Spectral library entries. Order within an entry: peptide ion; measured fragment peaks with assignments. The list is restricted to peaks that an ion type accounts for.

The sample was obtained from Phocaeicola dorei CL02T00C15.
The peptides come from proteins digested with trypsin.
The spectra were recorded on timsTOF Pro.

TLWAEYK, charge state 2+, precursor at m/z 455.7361
230.129  23 int. WA-CO
258.124  50 int. WA
310.178  164 y2+
364.148  25 int. AEY
387.165  168 int. WAE
401.219  27 b3+
421.208  109 y3-H2O+
439.216  91 y3+
510.255  361 y4+
550.228  58 int. WAEY
678.322  21 y5-H2O+
696.335  1000 y5+
809.417  43 y6+
Reliability: secure